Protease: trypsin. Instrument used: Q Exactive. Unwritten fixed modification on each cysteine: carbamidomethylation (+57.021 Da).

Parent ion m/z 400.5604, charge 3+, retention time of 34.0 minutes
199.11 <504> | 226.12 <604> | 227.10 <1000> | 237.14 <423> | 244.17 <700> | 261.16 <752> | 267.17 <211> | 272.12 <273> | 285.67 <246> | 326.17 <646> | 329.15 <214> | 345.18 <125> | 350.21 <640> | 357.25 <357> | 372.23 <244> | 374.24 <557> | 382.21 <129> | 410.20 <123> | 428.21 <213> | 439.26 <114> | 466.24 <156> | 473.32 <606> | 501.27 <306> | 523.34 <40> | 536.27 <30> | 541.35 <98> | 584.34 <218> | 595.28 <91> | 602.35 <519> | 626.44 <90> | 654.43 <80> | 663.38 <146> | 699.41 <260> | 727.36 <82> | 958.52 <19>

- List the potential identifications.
  TKDGVPEVLNK
Conf.: secure
Other candidates: none found

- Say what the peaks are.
  261.16 = y2; 272.12 = int. DGV; 326.17 = int. VPE; 345.18 = b3; 350.21 = y6^2; 374.24 = y3; 439.26 = int. PEVL; 501.27 = b5; 584.34 = y5-H2O; 602.35 = y5; 699.41 = y6; 727.36 = b7

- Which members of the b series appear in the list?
  b3, b5 and b7.

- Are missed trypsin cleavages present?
  1 missed: after K2.

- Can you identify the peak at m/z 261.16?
  mz=261.16; ion=y2; description=the last 2 residues (NK), charge 1+

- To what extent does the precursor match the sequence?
  The expected m/z is 400.5592, making the error +3.0 ppm.